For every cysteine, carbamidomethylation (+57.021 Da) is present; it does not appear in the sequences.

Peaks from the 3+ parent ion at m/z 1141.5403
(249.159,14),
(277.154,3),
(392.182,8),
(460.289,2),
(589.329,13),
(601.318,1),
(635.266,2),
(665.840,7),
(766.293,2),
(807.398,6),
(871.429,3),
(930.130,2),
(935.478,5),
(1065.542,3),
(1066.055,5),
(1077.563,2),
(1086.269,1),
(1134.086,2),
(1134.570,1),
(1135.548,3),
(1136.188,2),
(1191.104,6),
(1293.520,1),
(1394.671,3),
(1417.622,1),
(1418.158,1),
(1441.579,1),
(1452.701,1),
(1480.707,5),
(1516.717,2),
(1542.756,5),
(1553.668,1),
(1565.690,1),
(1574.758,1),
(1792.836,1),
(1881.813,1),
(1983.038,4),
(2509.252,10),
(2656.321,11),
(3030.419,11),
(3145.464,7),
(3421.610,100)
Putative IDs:
1. YLDAGDMFENHFLKQAPDENRNLDETLAR, probability 99%
Modified residues: none
Formula: C148H224N42O50S
Theoretical neutral mass: 3421.5997 Da
Mass error: -0.2 ppm
Explained intensity: 37%
Backbone bonds with an ion: 16 of 28
Protein match: A-type ATP synthase subunit B (atpB, A0A060HSU8)
Position in protein: 406-434
Protein's organism: Nitrososphaera viennensis
Order taken from the database: Y1-L2, G5-D6, M7-E9, P17-D18, N20-D24, T26-R29
Peak labels:
249.16,a2
589.33,y5
392.18,b3
665.84,y11 2+
1191.10,y20 2+
807.40,y14 2+
1480.71,y25 2+
1542.76,y13
935.48,y16 2+
1983.04,y17
1065.54,y18 2+
277.15,b2
1394.67,y23 2+
871.43,y15 2+
1135.55,precursor-H2O 3+
635.27,b6
1134.09,y19 2+
460.29,y4
601.32,y10 2+
1293.52,b11
1553.67,b13
1417.62,b24 2+

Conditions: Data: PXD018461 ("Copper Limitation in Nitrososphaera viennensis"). This sample is of Nitrososphaera viennensis EN76 origin. The sample: strain: EN76; material: cells; treatment: copper limitation (TETA chelator); time: 13 days; extract: TRIzol protein extract. Enzyme used for proteolysis: trypsin. For these measurements the instrument was Q Exactive Plus. Multiply charged fragments may be listed at their singly charged m/z, since the data were charge-deconvoluted.